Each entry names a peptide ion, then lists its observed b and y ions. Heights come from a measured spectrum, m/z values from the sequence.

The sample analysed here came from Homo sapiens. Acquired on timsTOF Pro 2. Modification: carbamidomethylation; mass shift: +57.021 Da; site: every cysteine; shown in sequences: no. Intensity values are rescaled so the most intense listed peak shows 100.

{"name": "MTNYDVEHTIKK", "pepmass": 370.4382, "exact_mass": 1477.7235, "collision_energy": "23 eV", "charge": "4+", "peakList": [[275.2078, 94, "y(2)"], [313.7029, 100, "y(5)^2"], [427.7584, 84, "y(7)^2"], [489.3395, 67, "y(4)"], [510.2017, 15, "b(4)"], [623.8250, 94, "y(10)^2"], [626.3984, 72, "y(5)"], [755.4410, 29, "y(6)"], [854.5094, 85, "y(7)"]]}

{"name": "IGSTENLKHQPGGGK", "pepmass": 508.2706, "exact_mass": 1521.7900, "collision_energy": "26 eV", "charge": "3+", "peakList": [[415.2299, 44, "y(5)"], [488.2351, 19, "b(5)"], [543.2885, 29, "y(6)"], [582.8096, 43, "y(11)^2"], [633.3335, 12, "y(12)^2"], [676.8495, 42, "y(13)^2"], [680.3475, 25, "y(7)"], [688.8495, 27, "b(14)^2"], [705.3602, 100, "y(14)^2"], [921.5265, 11, "y(9)"], [980.5160, 21, "b(9)"], [1035.5695, 13, "y(10)"], [1164.6119, 25, "y(11)"]]}

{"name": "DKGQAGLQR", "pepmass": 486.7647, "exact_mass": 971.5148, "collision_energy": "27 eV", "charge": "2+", "peakList": [[303.1775, 57, "y(2)"], [429.2092, 59, "b(4)"], [473.2831, 63, "y(4)"], [544.3202, 89, "y(5)"], [557.2678, 58, "b(6)"], [670.3519, 45, "b(7)"], [672.3787, 100, "y(6)"], [729.4002, 62, "y(7)"], [798.4105, 49, "b(8)"], [857.4952, 80, "y(8)"]]}

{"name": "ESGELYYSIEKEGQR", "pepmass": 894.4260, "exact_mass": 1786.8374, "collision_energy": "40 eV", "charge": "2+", "peakList": [[403.1460, 98, "b(4)"], [489.2416, 72, "y(4)"], [617.3365, 48, "y(5)"], [679.2933, 42, "b(6)"], [746.3792, 100, "y(6)"], [859.4632, 100, "y(7)"], [946.4952, 87, "y(8)"], [1042.4728, 82, "b(9)"], [1109.5586, 98, "y(9)"], [1272.6219, 50, "y(10)"]]}

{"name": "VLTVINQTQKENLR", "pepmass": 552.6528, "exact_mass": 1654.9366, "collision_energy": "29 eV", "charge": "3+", "peakList": [[288.2030, 41, "y(2)"], [402.2459, 32, "y(3)"], [508.7778, 26, "y(8)^2"], [526.3599, 6, "b(5)"], [531.2885, 26, "y(4)"], [565.7993, 26, "y(9)^2"], [622.3413, 50, "y(10)^2"], [671.8755, 31, "y(11)^2"], [722.3994, 100, "y(12)^2"], [741.4197, 5, "b(13)^2"], [778.9414, 67, "y(13)^2"], [787.4421, 13, "y(6)"], [888.4897, 25, "y(7)"], [1016.5483, 34, "y(8)"], [1130.5913, 23, "y(9)"], [1243.6753, 30, "y(10)"]]}

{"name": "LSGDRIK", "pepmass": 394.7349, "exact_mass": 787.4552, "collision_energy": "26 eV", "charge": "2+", "peakList": [[373.1718, 4, "b(4)"], [416.2980, 3, "y(3)"], [529.2729, 4, "b(5)"], [531.3250, 4, "y(4)"], [588.3464, 35, "y(5)"], [642.3569, 5, "b(6)"], [675.3784, 100, "y(6)"]]}

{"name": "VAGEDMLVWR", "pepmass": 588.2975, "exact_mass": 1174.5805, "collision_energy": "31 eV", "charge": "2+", "peakList": [[357.1768, 15, "b(4)"], [361.1983, 34, "y(2)"], [460.2667, 71, "y(3)"], [472.2038, 33, "b(5)"], [573.3508, 52, "y(4)"], [603.2443, 26, "b(6)"], [704.3912, 46, "y(5)"], [716.3284, 21, "b(7)"], [815.3968, 24, "b(8)"], [819.4182, 56, "y(6)"], [948.4608, 48, "y(7)"], [1005.4822, 100, "y(8)"], [1076.5193, 52, "y(9)"]]}

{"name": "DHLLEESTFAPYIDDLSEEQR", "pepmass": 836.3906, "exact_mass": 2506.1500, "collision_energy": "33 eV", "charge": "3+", "peakList": [[303.1775, 33, "y(2)"], [366.1772, 35, "b(3)"], [412.6929, 31, "b(7)^2"], [432.2201, 28, "y(3)"], [463.2167, 28, "b(8)^2"], [479.2613, 21, "b(4)"], [496.2200, 40, "y(8)^2"], [536.7509, 5, "b(9)^2"], [552.7620, 51, "y(9)^2"], [561.2627, 13, "y(4)"], [572.2695, 53, "b(10)^2"], [620.7958, 54, "b(11)^2"], [648.2947, 29, "y(5)"], [682.8201, 100, "y(11)^2"], [702.3275, 34, "b(12)^2"], [718.3386, 29, "y(12)^2"], [737.3464, 29, "b(6)"], [758.8696, 30, "b(13)^2"], [761.3788, 33, "y(6)"], [816.3831, 12, "b(14)^2"], [824.3785, 32, "b(7)"], [873.8965, 28, "b(15)^2"], [876.4058, 34, "y(7)"], [925.4261, 11, "b(8)"], [930.4385, 26, "b(16)^2"], [991.4327, 67, "y(8)"], [1038.4758, 29, "b(18)^2"], [1072.4945, 31, "b(9)"], [1102.9972, 29, "b(19)^2"], [1104.5167, 32, "y(9)"], [1143.5317, 38, "b(10)"], [1167.0264, 42, "b(20)^2"], [1267.5801, 14, "y(10)"], [1364.6328, 40, "y(11)"], [1403.6478, 29, "b(12)"], [1435.6699, 28, "y(12)"]]}

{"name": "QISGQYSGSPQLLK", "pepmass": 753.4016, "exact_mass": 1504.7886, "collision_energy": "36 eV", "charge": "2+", "peakList": [[242.1499, 72, "b(2)"], [260.1969, 91, "y(2)"], [329.1819, 47, "b(3)"], [373.2809, 41, "y(3)"], [386.2034, 43, "b(4)"], [514.2620, 41, "b(5)"], [598.3923, 73, "y(5)"], [677.3253, 16, "b(6)"], [685.4243, 26, "y(6)"], [742.4457, 70, "y(7)"], [764.3574, 51, "b(7)"], [821.3788, 50, "b(8)"], [829.4778, 63, "y(8)"], [908.4108, 23, "b(9)"], [992.5411, 100, "y(9)"], [1005.4636, 17, "b(10)"], [1120.5997, 30, "y(10)"], [1133.5222, 9, "b(11)"], [1177.6212, 38, "y(11)"], [1246.6062, 38, "b(12)"], [1264.6532, 63, "y(12)"]]}